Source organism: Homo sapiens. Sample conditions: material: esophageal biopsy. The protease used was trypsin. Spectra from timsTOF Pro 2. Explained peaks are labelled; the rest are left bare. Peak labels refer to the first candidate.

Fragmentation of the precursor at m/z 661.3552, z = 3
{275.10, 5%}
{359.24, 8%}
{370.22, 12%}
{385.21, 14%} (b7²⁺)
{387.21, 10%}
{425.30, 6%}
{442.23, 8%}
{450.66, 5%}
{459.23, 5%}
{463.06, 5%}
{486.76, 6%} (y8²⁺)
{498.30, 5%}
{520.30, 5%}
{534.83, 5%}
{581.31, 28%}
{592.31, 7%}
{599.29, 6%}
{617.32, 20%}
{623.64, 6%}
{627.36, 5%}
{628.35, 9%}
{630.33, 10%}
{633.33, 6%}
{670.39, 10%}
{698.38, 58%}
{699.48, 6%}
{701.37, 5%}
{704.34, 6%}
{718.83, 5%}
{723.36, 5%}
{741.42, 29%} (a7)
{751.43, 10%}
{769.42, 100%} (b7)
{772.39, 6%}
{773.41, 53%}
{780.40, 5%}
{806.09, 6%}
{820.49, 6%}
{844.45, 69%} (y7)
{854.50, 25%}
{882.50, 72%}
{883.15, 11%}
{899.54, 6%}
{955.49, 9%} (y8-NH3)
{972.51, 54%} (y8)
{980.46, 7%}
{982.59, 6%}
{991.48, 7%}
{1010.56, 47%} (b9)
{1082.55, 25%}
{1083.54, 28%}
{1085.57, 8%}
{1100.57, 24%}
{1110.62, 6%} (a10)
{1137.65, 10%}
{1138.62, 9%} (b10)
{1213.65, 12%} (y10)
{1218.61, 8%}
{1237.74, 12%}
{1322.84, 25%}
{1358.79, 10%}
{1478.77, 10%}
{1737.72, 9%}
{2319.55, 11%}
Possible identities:
  AALDLERQIQDADRVIR - low, 55%
  other - low, 45%